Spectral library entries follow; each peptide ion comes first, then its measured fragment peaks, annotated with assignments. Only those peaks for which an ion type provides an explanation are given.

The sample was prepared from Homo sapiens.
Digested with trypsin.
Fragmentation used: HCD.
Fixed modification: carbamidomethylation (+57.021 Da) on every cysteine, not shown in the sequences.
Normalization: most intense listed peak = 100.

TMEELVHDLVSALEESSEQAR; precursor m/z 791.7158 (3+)
175.119 ... 18 y1, 205.101 ... 15 a2, 233.096 ... 12 b2, 243.134 ... 17 internal EL, 246.157 ... 13 y2,
259.093 ... 10 internal EE, 372.177 ... 7 internal EEL, 374.215 ... 15 y3, 503.259 ... 22 y4, 534.756 ... 9 b9++,
584.291 ... 11 b10++, 590.290 ... 41 y5, 618.800 ... 27 b11-H2O++, 627.805 ... 13 b11++, 654.320 ... 23 b12-H2O++,
677.322 ... 75 y6, 788.355 ... 10 y7-H2O, 806.365 ... 85 y7, 917.396 ... 17 y8-H2O, 935.406 ... 100 y8,
955.419 ... 13 b8, 1048.496 ... 23 y9, 1068.503 ... 35 b9, 1167.573 ... 39 b10, 1206.557 ... 23 y11,
1236.594 ... 13 b11-H2O, 1254.605 ... 12 b11, 1307.633 ... 28 b12-H2O, 1325.642 ... 19 b12, 1438.714 ... 8 b13
How sure: 99%